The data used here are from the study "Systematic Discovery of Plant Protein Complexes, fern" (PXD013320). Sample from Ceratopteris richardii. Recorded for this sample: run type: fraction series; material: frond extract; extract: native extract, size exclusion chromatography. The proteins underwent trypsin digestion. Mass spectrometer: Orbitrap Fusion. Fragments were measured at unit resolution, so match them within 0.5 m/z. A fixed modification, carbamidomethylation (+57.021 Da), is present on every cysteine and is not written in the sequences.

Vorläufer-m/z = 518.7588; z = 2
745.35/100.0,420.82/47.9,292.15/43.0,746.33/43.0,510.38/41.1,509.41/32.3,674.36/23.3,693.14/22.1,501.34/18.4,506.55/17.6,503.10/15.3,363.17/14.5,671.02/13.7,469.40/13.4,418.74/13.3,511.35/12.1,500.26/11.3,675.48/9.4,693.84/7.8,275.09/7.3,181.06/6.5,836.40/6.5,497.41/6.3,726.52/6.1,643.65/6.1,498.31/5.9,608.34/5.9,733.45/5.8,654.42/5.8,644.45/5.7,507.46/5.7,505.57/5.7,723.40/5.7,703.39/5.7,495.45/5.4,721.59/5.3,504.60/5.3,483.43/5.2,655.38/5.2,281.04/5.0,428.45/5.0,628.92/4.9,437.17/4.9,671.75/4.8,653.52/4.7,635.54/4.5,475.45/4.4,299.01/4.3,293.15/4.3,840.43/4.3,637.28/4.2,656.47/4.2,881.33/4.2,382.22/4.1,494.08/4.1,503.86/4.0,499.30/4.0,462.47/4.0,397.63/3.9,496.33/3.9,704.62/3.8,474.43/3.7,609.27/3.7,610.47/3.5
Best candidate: YQAYELIH (near certain, 99%)
Theoretical neutral mass: 1035.5025 Da; Error: +0.5 ppm; Explained intensity: 39%; Bonds covered: 3 of 7; Measured neutral mass: 1035.503 Da; Cleavage: one end was not made by the enzyme
Explained peaks: 275.09 is b2-NH3 | 292.15 is b2 | 363.17 is b3 | 382.22 is y3 | 509.41 is precursor-H2O++ | 637.28 is b5-H2O | 674.36 is y5 | 675.48 is y5 isotope | 745.35 is y6 | 746.33 is y6 isotope